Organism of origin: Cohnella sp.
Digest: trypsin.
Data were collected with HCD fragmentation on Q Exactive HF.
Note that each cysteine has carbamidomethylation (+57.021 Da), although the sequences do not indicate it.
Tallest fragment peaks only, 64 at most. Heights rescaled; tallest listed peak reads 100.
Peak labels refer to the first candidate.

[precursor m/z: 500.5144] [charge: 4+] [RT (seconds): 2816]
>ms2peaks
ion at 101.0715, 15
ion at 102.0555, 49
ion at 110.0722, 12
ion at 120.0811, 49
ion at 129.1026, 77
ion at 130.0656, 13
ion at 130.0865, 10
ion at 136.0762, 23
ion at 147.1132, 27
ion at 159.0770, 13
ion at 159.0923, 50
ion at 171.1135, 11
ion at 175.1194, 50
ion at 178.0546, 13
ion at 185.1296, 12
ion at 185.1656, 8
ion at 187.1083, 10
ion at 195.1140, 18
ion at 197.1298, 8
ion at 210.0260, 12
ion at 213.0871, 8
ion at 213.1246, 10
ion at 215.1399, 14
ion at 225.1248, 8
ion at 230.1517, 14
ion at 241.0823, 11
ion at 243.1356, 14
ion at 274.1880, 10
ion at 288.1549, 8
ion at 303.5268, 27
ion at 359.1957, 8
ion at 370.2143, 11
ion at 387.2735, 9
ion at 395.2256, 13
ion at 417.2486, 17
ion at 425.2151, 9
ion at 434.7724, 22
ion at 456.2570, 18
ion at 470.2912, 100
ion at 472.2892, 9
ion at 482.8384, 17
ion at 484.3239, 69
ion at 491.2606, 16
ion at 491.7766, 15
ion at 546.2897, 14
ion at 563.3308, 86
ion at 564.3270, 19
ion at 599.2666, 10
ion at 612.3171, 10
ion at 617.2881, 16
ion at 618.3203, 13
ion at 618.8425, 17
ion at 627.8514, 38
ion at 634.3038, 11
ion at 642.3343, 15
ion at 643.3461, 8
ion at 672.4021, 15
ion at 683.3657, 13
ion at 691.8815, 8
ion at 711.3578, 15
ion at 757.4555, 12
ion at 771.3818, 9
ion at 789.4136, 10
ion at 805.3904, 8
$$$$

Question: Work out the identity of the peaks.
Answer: {"175.1194": "y1 +R", "274.1880": "y2 +V", "387.2735": "y3 +L", "484.3239": "y4 +P", "434.7724": "y7++ +LRD", "470.2912": "y8++ +A", "563.3308": "y9++ +W", "627.8514": "y10++ +E", "691.8815": "y11++ +Q", "230.1517": "b2 +TK", "359.1957": "b3 +E", "618.8425": "y10-H2O++", "683.3657": "y11-NH3++", "213.1246": "b2-NH3", "599.2666": "b5-H2O", "185.1296": "internal AL", "213.0871": "internal DP", "456.2570": "internal ALRD", "101.0715": "Imm-Q", "102.0555": "Imm-E", "159.0923": "Imm-W"}

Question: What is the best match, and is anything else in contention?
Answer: TKEEEQEWALRDPLVR
Confidence in the match: secure, 99%